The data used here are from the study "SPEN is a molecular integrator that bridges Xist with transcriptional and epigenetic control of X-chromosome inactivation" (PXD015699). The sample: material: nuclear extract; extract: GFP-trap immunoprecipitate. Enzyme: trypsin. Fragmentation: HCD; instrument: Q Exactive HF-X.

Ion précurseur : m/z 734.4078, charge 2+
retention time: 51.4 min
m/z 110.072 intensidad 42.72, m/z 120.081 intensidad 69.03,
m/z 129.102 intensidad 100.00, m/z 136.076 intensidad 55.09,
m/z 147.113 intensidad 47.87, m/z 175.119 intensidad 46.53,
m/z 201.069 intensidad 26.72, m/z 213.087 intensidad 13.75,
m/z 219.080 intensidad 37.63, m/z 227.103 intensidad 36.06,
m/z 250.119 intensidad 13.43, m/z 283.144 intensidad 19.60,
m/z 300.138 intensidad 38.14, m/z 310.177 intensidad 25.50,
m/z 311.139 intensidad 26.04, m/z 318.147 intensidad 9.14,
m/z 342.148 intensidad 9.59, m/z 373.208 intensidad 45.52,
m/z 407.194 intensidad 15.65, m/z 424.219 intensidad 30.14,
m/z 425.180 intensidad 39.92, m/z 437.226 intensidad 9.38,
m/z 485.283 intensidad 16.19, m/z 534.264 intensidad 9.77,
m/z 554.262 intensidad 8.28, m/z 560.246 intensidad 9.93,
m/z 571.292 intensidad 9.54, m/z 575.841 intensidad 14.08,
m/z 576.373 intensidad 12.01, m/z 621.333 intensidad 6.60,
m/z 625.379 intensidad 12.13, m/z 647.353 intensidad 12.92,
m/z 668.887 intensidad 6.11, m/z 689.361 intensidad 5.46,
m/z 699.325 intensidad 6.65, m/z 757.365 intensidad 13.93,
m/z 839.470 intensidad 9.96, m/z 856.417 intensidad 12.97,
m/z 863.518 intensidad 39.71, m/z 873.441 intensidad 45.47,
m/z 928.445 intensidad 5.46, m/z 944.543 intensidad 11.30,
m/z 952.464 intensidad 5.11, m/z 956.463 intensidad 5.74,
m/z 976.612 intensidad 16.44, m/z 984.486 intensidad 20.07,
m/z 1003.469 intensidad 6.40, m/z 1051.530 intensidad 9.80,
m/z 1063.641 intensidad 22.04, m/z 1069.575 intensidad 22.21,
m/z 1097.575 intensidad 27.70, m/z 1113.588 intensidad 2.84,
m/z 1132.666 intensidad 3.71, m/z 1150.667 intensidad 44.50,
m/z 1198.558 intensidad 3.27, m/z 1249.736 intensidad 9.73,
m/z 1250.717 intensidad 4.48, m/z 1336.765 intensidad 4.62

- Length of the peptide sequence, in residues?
  It has 14 residues.

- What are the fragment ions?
  147.113 = y1 +K, 576.373 = y5, 863.518 = y8 +SSI, 976.612 = y9 +L, 1063.641 = y10 +S, 1150.667 = y11 +S, 575.841 = y11^2, 1249.736 = y12 +V, 625.379 = y12^2, 1336.765 = y13 +S, 668.887 = y13^2, 219.080 = b2 +MS, 318.147 = b3 +V, 129.102 = y1-H2O, 1132.666 = y11-H2O, 201.069 = b2-H2O, 300.138 = b3-H2O

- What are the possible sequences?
  MSVSSLSSITSLKK
P(correct): 99%
Lower-ranked matches: n/a
Looks chimeric with: LDRWADVQLPEK, 2+, precursor 735.39. Ions: 373.208 = y3, 757.365 = b6, 984.486 = b8, 1097.575 = b9